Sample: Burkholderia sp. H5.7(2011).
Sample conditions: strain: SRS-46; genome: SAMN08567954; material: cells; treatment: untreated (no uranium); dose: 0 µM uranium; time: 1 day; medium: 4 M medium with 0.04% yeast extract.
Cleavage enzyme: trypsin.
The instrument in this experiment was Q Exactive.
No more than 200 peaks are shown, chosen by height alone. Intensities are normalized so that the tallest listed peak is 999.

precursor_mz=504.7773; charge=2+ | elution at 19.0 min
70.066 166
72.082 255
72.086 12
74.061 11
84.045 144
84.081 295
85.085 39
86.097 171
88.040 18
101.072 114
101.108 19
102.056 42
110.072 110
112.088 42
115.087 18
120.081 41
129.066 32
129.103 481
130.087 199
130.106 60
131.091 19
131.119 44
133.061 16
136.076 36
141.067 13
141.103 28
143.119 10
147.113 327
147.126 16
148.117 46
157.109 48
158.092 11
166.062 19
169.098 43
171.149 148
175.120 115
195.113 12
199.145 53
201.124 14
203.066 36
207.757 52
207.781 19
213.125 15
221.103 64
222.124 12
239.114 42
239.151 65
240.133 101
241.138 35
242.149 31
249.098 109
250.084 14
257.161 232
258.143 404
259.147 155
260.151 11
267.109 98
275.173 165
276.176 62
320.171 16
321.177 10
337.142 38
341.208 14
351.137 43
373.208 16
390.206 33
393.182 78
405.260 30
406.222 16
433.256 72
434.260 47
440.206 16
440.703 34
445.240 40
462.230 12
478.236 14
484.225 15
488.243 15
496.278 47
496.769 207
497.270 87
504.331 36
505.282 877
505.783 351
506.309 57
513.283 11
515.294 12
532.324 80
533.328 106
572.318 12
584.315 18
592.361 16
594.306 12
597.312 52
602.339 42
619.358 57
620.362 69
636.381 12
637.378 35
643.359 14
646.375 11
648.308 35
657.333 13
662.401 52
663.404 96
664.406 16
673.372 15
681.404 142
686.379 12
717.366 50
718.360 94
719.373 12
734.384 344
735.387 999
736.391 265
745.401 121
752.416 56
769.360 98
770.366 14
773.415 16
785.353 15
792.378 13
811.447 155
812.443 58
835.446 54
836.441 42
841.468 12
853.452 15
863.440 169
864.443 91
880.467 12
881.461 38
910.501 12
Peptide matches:
#1 RYIVSDQK (0.99)
Molecular formula: C44H73N13O14
Monoisotopic mass: 1007.5400 Da
Error: +0.1 ppm
Backbone bonds with an ion: 6 of 7
Neutral mass: 1007.540 Da
Residues whose order the peaks leave open: R1-Y2
Identified fragments:
129.103 → y1-H2O
258.143 → y2-NH3
734.384 → b6
147.113 → y1
84.081 → imm(K-NH3)
72.082 → imm(V)
257.161 → y2-H2O
130.087 → y1-NH3
86.097 → imm(L/I)
275.173 → y2
259.147 → y2-NH3 13C
84.045 → imm(Q-NH3)
101.072 → imm(Q)
532.324 → b4
433.256 → b3
276.176 → y2 13C
130.106 → y1-H2O 13C
619.358 → b5
717.366 → b6-NH3
148.117 → y1 13C
112.088 → imm(R-NH3)
85.085 → imm(K-NH3) 13C
136.076 → imm(Y)
504.331 → a4
405.260 → a3
101.108 → imm(K)
131.091 → y1-NH3 13C
88.040 → imm(D)
320.171 → b2
515.294 → b4-NH3
260.151 → y2-NH3 13C2